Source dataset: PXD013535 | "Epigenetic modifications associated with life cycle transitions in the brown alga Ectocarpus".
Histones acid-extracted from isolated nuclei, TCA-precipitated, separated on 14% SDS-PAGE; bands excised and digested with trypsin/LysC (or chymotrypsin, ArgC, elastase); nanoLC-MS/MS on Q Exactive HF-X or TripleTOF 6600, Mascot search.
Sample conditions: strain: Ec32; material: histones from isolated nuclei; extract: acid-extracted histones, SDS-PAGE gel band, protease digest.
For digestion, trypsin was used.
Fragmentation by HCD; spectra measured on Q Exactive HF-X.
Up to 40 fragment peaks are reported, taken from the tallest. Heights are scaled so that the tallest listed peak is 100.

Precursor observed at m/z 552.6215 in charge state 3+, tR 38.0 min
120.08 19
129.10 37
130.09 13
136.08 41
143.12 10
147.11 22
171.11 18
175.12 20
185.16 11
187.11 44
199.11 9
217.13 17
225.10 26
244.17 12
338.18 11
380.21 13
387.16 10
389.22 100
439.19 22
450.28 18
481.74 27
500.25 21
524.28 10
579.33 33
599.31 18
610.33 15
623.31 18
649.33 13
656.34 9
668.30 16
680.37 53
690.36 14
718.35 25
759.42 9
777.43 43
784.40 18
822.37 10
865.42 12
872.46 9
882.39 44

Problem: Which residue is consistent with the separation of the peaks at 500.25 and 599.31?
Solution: Observed 99.06, residue mass 99.07, matched to valine (V).

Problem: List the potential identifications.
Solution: RDDLVGQYVGHTAPK [high, 99%]

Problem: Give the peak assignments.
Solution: y1-H2O (129.10) | y1-NH3 (130.09) | imm. Y (136.08) | y1 (147.11) | y2 (244.17) | b3 (387.16) | b4 (500.25) | b5 (599.31) | y6 (610.33) | b6 (656.34) | b7 (784.40) | y8 (872.46)

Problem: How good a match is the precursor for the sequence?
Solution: m/z calculated: 552.6215. Resulting error: 0.0 ppm.

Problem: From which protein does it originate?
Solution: CbbX protein (cbbX, D8LPQ0), residues 217 to 231.

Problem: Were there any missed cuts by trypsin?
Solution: Yes; the enzyme missed 1, after R1.